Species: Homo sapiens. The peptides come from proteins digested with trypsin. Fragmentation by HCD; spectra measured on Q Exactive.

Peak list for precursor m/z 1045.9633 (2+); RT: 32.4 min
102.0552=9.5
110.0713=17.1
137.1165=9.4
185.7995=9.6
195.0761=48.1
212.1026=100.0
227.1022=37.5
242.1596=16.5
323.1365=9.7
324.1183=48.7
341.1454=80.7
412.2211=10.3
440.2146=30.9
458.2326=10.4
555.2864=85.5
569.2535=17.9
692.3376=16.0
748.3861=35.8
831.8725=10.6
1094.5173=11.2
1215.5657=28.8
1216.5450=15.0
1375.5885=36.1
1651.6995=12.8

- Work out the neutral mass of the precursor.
  The value is 2089.912 Da, the product of (m/z − 1.00728) and 2.

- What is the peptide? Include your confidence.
  NPEVEFC(cam)GYTTTHPSESK(+8)
Assignment confidence: high

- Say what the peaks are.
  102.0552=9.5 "immonium E"
110.0713=17.1 "immonium H"
137.1165=9.4 "y1-H2O"
185.7995=9.6 "none"
195.0761=48.1 "b2-NH3"
212.1026=100.0 "b2"
227.1022=37.5 "internal PE"
242.1596=16.5 "y2"
323.1365=9.7 "b3-H2O"
324.1183=48.7 "b3-NH3"
341.1454=80.7 "b3"
412.2211=10.3 "a4"
440.2146=30.9 "b4"
458.2326=10.4 "y4"
555.2864=85.5 "y5"
569.2535=17.9 "b5"
692.3376=16.0 "y6"
748.3861=35.8 "none"
831.8725=10.6 "none"
1094.5173=11.2 "none"
1215.5657=28.8 "y11"
1216.5450=15.0 "none"
1375.5885=36.1 "y12"
1651.6995=12.8 "y14"

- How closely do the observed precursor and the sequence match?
  Theory gives m/z 1045.9644; the error is then -1.0 ppm.

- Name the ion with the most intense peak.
  The peak at m/z 212.1026 comes from b2, that is, the first 2 residues (NP), charge 1+.

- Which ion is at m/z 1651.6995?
  The peak at m/z 1651.6995 is the ion y14, which here means the last 14 residues (EFCGYTTTHPSESK), charge 1+.